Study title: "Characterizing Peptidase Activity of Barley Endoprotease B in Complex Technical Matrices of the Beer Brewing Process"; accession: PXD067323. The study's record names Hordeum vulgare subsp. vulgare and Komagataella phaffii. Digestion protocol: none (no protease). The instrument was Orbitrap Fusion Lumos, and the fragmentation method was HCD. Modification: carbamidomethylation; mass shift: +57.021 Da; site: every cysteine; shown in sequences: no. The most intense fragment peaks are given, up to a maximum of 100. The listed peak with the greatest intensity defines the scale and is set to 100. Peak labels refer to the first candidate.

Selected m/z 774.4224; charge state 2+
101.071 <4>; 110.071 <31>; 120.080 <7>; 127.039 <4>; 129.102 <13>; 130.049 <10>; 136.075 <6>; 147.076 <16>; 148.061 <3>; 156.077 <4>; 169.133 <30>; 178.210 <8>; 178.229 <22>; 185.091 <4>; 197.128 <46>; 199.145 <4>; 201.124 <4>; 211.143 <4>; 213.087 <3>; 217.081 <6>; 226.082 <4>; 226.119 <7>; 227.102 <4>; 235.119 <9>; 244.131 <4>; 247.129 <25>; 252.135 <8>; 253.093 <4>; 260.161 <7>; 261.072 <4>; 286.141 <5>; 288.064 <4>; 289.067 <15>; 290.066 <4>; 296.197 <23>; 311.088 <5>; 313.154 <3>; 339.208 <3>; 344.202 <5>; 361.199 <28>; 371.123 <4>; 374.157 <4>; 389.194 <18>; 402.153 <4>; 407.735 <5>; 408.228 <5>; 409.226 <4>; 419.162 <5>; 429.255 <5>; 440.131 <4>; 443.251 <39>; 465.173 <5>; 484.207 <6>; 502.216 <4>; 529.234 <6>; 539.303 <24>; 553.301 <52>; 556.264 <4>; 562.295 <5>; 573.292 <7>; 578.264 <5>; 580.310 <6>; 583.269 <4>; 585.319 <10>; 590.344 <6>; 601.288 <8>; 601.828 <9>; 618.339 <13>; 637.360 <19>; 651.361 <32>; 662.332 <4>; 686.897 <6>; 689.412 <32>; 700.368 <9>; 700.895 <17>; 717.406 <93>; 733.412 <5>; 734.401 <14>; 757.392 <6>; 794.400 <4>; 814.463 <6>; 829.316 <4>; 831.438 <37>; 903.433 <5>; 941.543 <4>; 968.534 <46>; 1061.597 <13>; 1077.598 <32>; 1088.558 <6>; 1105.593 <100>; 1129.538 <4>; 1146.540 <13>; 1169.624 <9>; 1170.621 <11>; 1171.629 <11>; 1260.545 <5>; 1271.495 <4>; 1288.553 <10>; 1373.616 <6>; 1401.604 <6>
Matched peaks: y1 148.061, y2 247.129, y4 443.251, y5 580.310, y8 831.438, b6 618.339, b7 717.406, b8 814.463, b8 2+ 407.735, b10 968.534, b11 1105.593, b11 2+ 553.301, b12 2+ 601.828, b13 2+ 651.361, b14 2+ 700.895, y1-H2O 130.049, y5-H2O 562.295, b11-NH3 1088.558, a6 590.344, a7 689.412, a11 1077.598, int VP-CO 169.133, int VP 197.128, int VV 199.145, int HP 235.119, int PPG 252.135, int VVP 296.197, int PPGH 389.194, int PPGHPV 585.319, immonium H 110.071, immonium F 120.080
Leading candidate: RGSAFVVPPGHPVVE
Certainty: confident
Calculated mass: 1546.8256 Da; Mass error: +3.0 ppm; Backbone bonds with an ion: 8 of 14; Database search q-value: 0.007; From protein: Cupin type-1 domain-containing protein (LOC123446973, A0A8I6X8S0); Residues: 515-529; Taxon: Hordeum vulgare; Order not shown by the fragments: R1-V6, P9-G10